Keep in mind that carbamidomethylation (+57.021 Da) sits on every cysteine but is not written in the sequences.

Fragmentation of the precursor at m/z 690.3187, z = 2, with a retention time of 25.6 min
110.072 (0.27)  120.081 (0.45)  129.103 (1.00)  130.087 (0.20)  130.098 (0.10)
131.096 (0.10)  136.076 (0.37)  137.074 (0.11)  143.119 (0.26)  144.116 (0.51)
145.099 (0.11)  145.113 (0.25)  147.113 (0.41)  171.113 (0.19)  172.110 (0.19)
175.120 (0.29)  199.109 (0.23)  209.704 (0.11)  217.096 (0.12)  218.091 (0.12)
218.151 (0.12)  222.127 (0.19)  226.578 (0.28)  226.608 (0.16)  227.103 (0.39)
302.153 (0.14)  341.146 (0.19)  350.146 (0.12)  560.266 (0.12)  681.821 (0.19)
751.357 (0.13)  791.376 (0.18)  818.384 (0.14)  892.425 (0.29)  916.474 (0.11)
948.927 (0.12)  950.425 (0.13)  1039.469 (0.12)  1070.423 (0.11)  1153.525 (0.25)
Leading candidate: PENFTGCQDLAK
P(correct): 0.99
Competing matches: none close
Formula: C58H90N16O21S
Monoisotopic mass: 1378.6187 Da
Precursor error: +3.0 ppm
Explained intensity: 42%
Bonds covered: 6 of 11
From protein: Photosystem I reaction center subunit N, chloroplastic (PSAN, P49107)
Organism: Arabidopsis thaliana
Residues the ladder does not order: P1-E2, G6-L10
Marked peaks:
129.103 → y1-H2O
120.081 → imm. F
147.113 → y1
227.103 → b2
892.425 → y8
1153.525 → y10
199.109 → a2
130.087 → y1-NH3
341.146 → b3
791.376 → y7
218.151 → y2

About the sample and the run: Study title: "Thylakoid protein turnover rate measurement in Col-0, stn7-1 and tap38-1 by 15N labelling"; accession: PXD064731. Source species: Arabidopsis thaliana. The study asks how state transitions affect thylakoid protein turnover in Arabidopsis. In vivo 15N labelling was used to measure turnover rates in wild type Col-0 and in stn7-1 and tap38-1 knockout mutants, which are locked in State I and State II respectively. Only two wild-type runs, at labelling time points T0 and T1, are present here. Recorded for this sample: strain: Col-0; genotype: wild type; treatment: 15N metabolic labelling. The digesting enzyme was trypsin. The measurements used Orbitrap Exploris 240 as the mass spectrometer and HCD for fragmentation.